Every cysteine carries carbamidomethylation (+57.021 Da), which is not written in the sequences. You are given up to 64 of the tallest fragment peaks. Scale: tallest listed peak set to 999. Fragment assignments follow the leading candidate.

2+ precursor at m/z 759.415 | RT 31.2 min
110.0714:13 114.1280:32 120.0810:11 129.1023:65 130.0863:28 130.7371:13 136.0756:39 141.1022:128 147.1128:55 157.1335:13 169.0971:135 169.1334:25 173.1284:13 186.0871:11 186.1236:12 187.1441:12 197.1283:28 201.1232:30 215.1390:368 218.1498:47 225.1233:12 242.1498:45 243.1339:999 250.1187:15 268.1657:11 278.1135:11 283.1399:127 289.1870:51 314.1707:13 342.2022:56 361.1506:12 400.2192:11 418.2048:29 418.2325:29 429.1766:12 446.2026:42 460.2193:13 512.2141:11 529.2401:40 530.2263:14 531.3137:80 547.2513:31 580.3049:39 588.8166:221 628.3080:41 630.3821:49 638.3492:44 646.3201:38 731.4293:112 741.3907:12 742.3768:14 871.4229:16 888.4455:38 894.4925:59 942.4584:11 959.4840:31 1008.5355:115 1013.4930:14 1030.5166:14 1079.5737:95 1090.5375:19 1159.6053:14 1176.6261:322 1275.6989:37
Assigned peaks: y(1) (147.1128) | y(2) (218.1498) | y(3) (289.1870) | y(4) (418.2325) | y(5) (531.3137) | y(6) (630.3821) | y(7) (731.4293) | y(8) (894.4925) | y(9) (1008.5355) | y(10) (1079.5737) | y(11) (1176.6261) | y(11)(2+) (588.8166) | y(12) (1275.6989) | y(12)(2+) (638.3492) | b(2) (243.1339) | b(3) (342.2022) | b(8) (888.4455) | y(1)-H2O (129.1023) | y(1)-NH3 (130.0863) | y(2)-NH3 (201.1232) | y(4)-H2O (400.2192) | y(11)-NH3 (1159.6053) | y(11)-NH3(2+) (580.3049) | b(2)-H2O (225.1233) | b(8)-NH3 (871.4229) | a(2) (215.1390) | internal PA-CO (141.1022) | internal PA (169.0971) | internal VP-CO (169.1334) | internal AN (186.0871) | internal VP (197.1283) | internal NY-CO (250.1187) | internal VPA (268.1657) | internal NY (278.1135) | internal PAN (283.1399) | internal LEA (314.1707) | internal PANY (446.2026) | internal PANYT (547.2513) | internal PANYTV (646.3201) | imm. Y (136.0756)
Putative peptide: IQ(deam)VPANYTVLEAAK
ID confidence: high, 98%
PTMs: deamidation on Q2 | Theoretical neutral mass: 1516.8137 Da | Share of listed intensity explained: 89% | Bond coverage: 12 of 13 | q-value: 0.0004 | Source protein: Hydrogenase, Fe-only (Cthe_0342, A3DCA1) | Residues: 13-26 | Neutral mass: 1516.815 Da | Order not fixed by the main ion series: I1-Q2

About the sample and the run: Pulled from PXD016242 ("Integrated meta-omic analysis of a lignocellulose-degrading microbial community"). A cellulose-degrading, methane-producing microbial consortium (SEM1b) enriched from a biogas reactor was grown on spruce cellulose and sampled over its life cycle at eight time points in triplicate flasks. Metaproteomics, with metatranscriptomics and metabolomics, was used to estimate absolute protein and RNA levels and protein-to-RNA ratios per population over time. Experimental condition: organism: SEM1b microbial consortium (Ruminiclostridium thermocellum, Coprothermobacter proteolyticus, Methanothermobacter thermautotrophicus and others); material: cells from culture; medium: spruce cellulose medium; time: 13 h. Digestion enzyme: trypsin. Instrument: Q Exactive; fragmentation: HCD.